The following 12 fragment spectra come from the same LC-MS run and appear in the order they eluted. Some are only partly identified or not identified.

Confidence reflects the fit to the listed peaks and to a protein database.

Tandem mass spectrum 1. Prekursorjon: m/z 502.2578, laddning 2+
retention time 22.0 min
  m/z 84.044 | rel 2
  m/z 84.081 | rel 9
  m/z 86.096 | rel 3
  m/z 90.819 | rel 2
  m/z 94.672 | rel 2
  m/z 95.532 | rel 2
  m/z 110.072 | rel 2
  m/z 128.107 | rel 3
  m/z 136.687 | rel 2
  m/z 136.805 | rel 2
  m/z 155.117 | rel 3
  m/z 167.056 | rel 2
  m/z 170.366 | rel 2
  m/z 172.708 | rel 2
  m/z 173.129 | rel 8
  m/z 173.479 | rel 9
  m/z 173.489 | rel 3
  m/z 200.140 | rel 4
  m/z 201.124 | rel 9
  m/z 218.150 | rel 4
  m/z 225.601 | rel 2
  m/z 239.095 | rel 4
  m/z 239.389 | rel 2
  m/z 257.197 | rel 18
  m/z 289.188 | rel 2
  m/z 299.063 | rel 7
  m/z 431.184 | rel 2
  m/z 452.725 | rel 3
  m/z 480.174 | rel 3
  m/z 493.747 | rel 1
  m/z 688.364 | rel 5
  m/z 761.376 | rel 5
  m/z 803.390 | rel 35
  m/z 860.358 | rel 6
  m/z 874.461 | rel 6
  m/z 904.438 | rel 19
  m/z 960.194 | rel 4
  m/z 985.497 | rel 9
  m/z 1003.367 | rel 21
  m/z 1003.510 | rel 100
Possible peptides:
1. VTDGNEVAKA	very likely
Cleavages seen: 5 of 9
Taxon: Homo sapiens
Stretches of unproven order: G4-V7, K9-A10
Marked peaks: 218.150 = y2+ +KA; 289.188 = y3+ +A; 688.364 = y7+; 803.390 = y8+ +D; 904.438 = y9+ +T; 452.725 = y9++; 201.124 = b2+ +VT; 200.140 = y2-H2O+; 173.129 = a2+; 493.747 = p-NH3++; 1003.510 = p+; 84.044 = imm. E-H2O; 84.081 = imm. K-NH3

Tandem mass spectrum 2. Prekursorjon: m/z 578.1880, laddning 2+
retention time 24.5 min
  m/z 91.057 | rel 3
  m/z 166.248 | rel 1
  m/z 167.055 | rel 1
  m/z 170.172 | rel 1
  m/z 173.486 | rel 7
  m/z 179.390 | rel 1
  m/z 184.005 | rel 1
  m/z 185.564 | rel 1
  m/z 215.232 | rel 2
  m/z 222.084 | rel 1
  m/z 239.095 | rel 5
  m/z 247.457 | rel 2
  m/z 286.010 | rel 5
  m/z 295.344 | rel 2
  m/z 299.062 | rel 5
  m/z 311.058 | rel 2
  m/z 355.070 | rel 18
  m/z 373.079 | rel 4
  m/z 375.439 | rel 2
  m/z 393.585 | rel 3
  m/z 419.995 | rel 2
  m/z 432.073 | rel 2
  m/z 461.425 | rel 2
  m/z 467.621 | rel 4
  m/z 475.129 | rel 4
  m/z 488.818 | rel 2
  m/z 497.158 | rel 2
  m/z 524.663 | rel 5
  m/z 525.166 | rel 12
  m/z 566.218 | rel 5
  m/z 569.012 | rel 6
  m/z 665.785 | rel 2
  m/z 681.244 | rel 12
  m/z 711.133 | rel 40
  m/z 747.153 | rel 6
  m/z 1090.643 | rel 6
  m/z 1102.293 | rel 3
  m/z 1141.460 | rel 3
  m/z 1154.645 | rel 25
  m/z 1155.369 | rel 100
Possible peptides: none found

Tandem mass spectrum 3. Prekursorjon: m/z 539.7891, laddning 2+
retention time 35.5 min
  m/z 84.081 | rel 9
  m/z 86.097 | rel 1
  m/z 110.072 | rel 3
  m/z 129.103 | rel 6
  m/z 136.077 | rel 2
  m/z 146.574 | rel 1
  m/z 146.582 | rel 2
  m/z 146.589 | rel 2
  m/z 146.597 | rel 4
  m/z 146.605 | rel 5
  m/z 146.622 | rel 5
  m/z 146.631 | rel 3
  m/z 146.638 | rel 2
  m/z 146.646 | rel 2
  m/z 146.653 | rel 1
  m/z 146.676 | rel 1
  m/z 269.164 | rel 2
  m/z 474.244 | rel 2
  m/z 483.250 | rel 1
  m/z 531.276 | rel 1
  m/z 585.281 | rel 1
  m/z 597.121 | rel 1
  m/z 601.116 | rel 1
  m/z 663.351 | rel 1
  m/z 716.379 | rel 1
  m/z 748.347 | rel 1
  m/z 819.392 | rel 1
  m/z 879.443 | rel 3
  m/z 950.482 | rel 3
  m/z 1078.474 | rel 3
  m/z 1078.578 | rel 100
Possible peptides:
1. KAYGKDFHL	very likely
Cleavages seen: 6 of 8
Taxon: Homo sapiens
Stretches of unproven order: G4-D6
Marked peaks: 269.164 = y2+ +HL; 716.379 = y6+; 879.443 = y7+ +Y; 950.482 = y8+ +A; 663.351 = b6+; 474.244 = b8++ +FH; 531.276 = p-NH3++; 1078.578 = p+; 84.081 = imm. K-NH3; 86.097 = imm. L/I; 110.072 = imm. H; 136.077 = imm. Y

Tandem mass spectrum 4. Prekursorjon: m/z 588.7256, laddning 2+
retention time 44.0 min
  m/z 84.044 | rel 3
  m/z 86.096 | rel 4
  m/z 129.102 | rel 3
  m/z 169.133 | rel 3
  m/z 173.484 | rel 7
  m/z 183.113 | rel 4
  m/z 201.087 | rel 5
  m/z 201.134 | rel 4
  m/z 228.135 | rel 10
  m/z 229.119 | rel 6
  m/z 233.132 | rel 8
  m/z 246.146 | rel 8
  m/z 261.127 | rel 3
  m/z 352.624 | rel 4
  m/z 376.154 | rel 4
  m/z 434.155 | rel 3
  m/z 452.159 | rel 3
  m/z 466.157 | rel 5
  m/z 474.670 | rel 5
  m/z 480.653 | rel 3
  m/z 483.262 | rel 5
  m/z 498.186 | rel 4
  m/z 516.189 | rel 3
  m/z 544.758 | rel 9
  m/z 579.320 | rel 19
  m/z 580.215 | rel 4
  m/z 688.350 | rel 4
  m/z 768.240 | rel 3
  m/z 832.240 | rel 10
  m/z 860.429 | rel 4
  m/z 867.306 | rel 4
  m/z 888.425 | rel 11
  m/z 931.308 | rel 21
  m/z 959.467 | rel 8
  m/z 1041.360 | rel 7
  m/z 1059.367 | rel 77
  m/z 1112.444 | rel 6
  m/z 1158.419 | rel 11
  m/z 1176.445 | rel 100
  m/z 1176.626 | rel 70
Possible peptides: unassigned

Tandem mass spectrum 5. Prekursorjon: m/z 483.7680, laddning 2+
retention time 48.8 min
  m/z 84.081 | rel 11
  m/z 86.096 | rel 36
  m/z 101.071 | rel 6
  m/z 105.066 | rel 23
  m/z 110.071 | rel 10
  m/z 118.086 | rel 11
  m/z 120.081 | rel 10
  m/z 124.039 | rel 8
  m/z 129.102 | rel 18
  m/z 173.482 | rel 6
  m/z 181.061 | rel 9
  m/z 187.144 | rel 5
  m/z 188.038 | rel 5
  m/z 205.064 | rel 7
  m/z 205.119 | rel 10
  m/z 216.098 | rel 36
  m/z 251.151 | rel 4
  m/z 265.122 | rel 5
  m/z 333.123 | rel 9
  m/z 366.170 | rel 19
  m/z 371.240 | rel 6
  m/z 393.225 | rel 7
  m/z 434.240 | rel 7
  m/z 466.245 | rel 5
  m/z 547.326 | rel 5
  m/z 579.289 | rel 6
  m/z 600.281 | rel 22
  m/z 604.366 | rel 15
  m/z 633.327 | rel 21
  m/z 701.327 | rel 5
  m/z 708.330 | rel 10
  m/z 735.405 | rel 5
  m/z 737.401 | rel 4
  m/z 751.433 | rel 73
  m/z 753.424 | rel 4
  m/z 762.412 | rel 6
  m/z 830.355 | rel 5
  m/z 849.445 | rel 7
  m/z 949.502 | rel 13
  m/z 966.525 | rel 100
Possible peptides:
1. SQFGKTLSV	likely
Marked peaks: 118.086 = y1+ +V; 205.119 = y2+ +S; 604.366 = y6+; 751.433 = y7+ +F; 216.098 = b2+ +SQ; 762.412 = b7+; 849.445 = b8+ +S; 966.525 = p+; 434.240 = int FGKT; 84.081 = imm. K-NH3; 86.096 = imm. L/I; 101.071 = imm. Q; 120.081 = imm. F

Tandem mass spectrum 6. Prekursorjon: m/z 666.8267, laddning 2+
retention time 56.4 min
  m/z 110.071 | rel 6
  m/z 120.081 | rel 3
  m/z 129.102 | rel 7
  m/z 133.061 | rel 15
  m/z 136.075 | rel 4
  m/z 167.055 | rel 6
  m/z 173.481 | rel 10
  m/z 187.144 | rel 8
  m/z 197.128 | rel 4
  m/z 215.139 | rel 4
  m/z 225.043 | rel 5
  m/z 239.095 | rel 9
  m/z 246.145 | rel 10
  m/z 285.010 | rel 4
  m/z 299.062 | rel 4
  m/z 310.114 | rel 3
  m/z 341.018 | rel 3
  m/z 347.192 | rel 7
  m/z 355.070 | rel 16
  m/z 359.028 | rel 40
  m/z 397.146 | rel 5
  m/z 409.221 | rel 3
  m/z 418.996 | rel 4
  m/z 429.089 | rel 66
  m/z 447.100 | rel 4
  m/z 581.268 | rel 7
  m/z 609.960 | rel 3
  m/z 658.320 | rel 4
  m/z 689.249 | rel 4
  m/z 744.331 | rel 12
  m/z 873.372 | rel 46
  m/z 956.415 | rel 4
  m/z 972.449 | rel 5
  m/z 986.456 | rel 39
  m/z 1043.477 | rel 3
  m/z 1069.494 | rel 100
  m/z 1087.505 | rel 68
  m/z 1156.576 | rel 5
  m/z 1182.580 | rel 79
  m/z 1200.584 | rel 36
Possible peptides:
1. ALSHGDYEITIN	near certain
Cleavages seen: 7 of 11
Taxon: Homo sapiens
Stretches of unproven order: A1-H4, G5-D6
Marked peaks: 133.061 = y1+ +N; 246.145 = y2+ +I; 347.192 = y3+ +T; 409.221 = b4+; 581.268 = b6+ +GD; 744.331 = b7+ +Y; 873.372 = b8+ +E; 986.456 = b9+ +I; 1087.505 = b10+ +T; 1200.584 = b11+ +I; 1043.477 = y9-H2O+; 1069.494 = b10-H2O+; 1182.580 = b11-H2O+; 187.144 = int IT-CO; 197.128 = int IT-H2O; 215.139 = int IT; 310.114 = int HGD; 397.146 = int SHGD; 110.071 = imm. H; 136.075 = imm. Y

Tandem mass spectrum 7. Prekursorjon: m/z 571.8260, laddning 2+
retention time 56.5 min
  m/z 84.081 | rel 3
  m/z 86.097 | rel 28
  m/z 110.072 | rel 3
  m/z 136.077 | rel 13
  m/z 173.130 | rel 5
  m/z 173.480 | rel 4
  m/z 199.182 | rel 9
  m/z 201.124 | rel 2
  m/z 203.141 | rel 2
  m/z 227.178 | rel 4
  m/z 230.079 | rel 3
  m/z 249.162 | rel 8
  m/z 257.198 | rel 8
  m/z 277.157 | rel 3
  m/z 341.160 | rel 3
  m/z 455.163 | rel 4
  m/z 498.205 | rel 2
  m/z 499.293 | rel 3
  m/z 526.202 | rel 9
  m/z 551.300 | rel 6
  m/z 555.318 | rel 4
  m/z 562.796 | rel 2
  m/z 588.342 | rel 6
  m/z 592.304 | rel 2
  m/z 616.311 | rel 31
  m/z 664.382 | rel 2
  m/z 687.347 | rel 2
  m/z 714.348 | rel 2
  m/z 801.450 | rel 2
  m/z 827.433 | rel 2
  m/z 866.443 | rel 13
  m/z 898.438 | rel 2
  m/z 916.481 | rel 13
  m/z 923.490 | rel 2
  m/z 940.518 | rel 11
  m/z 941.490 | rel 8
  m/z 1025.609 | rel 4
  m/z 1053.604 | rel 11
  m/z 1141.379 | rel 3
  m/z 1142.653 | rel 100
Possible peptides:
1. LLDNVKQELA	very likely
Cleavages seen: 5 of 9
Taxon: Homo sapiens
Stretches of unproven order: N4-V5, K6-E8
Marked peaks: 203.141 = y2+ +LA; 588.342 = y5+ +KQE; 801.450 = y7+ +NV; 916.481 = y8+ +D; 227.178 = b2+ +LL; 555.318 = b5+ +DNV; 940.518 = b8+ +KQE; 1053.604 = b9+ +L; 923.490 = b8-NH3+; 199.182 = a2+; 1025.609 = a9+; 1142.653 = p+; 499.293 = int KQEL; 84.081 = imm. K-NH3; 86.097 = imm. L/I

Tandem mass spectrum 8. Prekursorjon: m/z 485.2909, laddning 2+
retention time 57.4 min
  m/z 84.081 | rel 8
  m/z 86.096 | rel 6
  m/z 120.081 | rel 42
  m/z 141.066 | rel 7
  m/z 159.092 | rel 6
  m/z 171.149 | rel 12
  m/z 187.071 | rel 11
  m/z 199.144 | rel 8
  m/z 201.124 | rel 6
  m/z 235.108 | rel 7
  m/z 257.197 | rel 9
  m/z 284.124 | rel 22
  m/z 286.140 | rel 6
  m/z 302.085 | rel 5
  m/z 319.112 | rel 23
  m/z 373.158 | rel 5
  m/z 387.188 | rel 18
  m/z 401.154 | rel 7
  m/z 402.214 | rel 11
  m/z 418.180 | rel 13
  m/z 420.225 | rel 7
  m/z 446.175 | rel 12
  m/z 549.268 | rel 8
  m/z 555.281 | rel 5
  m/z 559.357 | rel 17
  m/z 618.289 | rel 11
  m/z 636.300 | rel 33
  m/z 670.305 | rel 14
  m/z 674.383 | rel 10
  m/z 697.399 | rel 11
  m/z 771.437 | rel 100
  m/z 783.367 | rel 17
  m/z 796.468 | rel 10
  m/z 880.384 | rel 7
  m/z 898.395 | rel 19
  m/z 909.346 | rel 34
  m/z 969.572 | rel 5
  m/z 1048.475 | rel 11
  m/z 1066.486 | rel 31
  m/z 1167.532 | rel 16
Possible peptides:
1. VVPDVRSVV	very likely
Cleavages seen: 3 of 8
Taxon: Homo sapiens
Stretches of unproven order: V5-V9
Marked peaks: 559.357 = y5+; 674.383 = y6+ +D; 771.437 = y7+ +P; 199.144 = b2+ +VV; 171.149 = a2+; 969.572 = p+

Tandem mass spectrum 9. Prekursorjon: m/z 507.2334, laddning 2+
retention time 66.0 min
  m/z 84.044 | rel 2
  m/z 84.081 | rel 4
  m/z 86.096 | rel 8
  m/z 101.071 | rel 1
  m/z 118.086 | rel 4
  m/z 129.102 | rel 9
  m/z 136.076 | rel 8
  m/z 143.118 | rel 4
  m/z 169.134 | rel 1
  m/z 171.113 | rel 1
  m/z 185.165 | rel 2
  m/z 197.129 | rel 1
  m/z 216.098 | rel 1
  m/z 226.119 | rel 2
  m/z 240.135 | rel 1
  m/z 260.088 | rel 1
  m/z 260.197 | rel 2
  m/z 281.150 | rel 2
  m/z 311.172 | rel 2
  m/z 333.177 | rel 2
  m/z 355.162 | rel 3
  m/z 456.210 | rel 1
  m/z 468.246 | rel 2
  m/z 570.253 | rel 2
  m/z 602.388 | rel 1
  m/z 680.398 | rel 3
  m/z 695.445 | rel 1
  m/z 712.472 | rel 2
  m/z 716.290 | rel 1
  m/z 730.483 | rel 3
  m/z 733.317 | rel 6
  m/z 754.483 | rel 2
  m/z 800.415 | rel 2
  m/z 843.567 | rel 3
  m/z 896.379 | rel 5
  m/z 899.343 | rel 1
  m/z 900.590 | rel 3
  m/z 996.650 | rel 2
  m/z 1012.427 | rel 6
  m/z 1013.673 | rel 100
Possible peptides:
1. SGDPVNYYV	very likely
Cleavages seen: 5 of 8
Taxon: Homo sapiens
Stretches of unproven order: S1-D3, P4-V5
Marked peaks: 118.086 = y1+ +V; 281.150 = y2+ +Y; 260.088 = b3+ +SGD; 456.210 = b5+ +PV; 570.253 = b6+ +N; 733.317 = b7+ +Y; 896.379 = b8+ +Y; 716.290 = b7-NH3+; 136.076 = imm. Y
Probable second peptide in the scan: GLLKTLQKL (2+), giving 171.113 = b2+; 260.197 = y2+; 602.388 = y5+; 730.483 = y6+; 754.483 = b7+; 843.567 = y7+

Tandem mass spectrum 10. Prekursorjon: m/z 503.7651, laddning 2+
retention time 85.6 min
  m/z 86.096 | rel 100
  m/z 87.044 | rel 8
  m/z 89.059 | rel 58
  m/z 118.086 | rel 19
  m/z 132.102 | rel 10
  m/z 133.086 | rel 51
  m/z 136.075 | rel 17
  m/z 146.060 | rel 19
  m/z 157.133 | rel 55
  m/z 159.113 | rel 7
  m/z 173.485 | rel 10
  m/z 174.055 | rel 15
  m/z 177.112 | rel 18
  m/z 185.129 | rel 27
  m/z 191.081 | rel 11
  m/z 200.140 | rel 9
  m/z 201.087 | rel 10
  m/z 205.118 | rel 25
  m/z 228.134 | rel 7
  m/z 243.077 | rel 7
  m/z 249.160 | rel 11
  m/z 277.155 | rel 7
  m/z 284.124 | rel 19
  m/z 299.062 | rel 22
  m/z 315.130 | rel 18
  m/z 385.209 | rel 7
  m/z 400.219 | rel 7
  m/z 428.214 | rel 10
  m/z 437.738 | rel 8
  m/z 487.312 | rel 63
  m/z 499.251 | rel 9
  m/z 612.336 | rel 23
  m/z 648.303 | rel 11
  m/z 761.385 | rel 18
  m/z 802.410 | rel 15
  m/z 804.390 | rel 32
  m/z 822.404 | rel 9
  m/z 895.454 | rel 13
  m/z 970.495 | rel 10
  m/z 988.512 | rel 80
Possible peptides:
1. ALDQALNYV	very likely
Cleavages seen: 5 of 8
Taxon: Homo sapiens
Stretches of unproven order: A1-L2, D3-Q4, N7-Y8
Marked peaks: 118.086 = y1+ +V; 822.404 = y7+; 185.129 = b2+ +AL; 428.214 = b4+ +DQ; 499.251 = b5+ +A; 612.336 = b6+ +L; 804.390 = y7-H2O+; 157.133 = a2+; 400.219 = a4+; 315.130 = int DQA; 86.096 = imm. L/I; 136.075 = imm. Y

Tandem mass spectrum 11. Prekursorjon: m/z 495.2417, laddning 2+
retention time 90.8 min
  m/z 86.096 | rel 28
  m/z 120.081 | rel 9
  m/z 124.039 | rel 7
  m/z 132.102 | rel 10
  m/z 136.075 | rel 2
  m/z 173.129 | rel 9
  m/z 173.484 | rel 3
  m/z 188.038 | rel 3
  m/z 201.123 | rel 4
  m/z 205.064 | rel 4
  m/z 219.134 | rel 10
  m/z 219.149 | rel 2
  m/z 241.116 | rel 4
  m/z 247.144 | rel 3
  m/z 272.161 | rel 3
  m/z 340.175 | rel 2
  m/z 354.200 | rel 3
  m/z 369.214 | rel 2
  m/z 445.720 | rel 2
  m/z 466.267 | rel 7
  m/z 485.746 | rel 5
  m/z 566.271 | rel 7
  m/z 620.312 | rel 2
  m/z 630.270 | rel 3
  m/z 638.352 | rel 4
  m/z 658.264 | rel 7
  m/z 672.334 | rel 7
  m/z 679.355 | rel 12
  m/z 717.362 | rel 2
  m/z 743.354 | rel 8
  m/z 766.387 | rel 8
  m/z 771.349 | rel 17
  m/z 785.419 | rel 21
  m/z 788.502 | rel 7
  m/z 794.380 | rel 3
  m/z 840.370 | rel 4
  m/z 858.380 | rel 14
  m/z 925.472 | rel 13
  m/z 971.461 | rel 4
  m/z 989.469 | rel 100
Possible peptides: unknown

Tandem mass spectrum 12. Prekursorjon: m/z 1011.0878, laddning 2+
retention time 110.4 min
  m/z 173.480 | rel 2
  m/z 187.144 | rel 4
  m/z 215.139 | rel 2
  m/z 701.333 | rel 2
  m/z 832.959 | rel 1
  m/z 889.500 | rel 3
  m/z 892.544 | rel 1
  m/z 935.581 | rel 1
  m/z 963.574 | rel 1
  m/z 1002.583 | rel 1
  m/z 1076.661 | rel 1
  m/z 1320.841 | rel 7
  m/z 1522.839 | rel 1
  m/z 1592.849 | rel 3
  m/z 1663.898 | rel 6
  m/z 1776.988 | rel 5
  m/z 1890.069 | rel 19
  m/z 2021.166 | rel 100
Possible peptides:
1. TILDEEPIVNRGLAAALLL	very likely
Cleavages seen: 6 of 18
Taxon: Homo sapiens
Stretches of unproven order: T1-I2, L3-E6, P7-A15
Marked peaks: 1320.841 = y13+; 215.139 = b2+ +TI; 701.333 = b6+; 1592.849 = b15+; 1663.898 = b16+ +A; 1776.988 = b17+ +L; 1890.069 = b18+ +L; 187.144 = a2+; 1002.583 = p-NH3++; 2021.166 = p+

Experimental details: The sample was obtained from Homo sapiens. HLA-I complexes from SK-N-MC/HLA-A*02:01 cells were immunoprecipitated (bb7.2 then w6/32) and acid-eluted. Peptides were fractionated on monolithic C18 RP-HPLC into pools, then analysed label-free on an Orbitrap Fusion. Experimental condition: run type: fraction series; strain: SK-N-MC expressing HLA-A*02:01; material: cells; health: Ewing sarcoma; treatment: untreated; extract: HLA class I peptides (bb7.2 immunoprecipitation); fraction: 8. No protease was added before measurement. MS instrument: Orbitrap Fusion.